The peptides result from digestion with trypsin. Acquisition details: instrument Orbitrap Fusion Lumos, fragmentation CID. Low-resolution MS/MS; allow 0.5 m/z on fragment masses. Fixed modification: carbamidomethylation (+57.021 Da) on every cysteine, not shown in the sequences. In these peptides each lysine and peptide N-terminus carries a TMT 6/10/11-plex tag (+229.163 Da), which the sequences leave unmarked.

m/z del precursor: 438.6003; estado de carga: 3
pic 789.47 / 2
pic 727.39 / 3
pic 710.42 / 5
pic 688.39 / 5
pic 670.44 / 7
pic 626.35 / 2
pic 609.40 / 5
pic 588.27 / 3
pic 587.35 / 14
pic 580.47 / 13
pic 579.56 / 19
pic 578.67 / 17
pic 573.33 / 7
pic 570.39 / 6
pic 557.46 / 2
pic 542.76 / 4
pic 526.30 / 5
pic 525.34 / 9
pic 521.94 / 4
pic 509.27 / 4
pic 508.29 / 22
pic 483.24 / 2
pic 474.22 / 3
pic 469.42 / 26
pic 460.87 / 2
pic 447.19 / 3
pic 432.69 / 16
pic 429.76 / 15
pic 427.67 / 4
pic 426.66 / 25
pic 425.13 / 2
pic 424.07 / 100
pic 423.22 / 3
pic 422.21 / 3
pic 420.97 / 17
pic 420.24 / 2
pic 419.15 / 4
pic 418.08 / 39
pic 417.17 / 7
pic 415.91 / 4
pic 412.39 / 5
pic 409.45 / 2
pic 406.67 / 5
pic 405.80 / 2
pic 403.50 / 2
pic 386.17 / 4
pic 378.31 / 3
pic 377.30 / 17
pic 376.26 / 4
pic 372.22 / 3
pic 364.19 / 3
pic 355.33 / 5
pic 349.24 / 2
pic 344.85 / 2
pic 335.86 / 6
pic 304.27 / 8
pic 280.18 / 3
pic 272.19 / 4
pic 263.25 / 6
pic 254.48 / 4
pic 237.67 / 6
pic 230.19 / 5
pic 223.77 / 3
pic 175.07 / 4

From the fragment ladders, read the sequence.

The precursor, m/z 438.6003 with charge state 3+, has neutral mass 1312.779 Da.

Beginning at water plus a proton (19.018), read the y ions from the C-terminus:
y1 175.07: +156.05 = R
y2 272.19: +97.12 = P
y4 525.34: +253.15 = maybe P + R; order not shown
y5 626.35: +101.01 = T
y6 727.39: +101.04 = T
From the final y ion to the full peptide (MH+): 586.40 = possibly K(+229.16), after taking off the terminal +229.16

b ladder from the N-terminus, baseline proton = 1.007:
b1 377.30: +376.29 = F with the terminal +229.16
b2 474.22: +96.92 = P
b3 587.35: +113.13 = L/I
b4 688.39: +101.04 = T
b5 789.47: +101.08 = T

So far the sequence reads FPLTT{253.15}PR, with masses in place of the unread parts. Any L could be I.

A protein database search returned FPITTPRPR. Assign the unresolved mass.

PR accounts for the 253.15 gap (calc. 253.154).
Total: 1312.782 Da calculated, 1312.779 Da from the precursor.

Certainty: firm
Ion assignments: {"y1+": 175.07, "y2+": 272.19, "a1+": 349.24, "b1+": 377.30, "b1+ isotope": 378.31, "y7++": 420.97, "precursor-H2O+++": 432.69, "y8++": 469.42, "b2+": 474.22, "y4-NH3+": 508.29, "y4-NH3+ isotope": 509.27, "y4+": 525.34, "b3+": 587.35, "b3+ isotope": 588.27, "y5+": 626.35, "b4+": 688.39, "y6+": 727.39, "b5+": 789.47}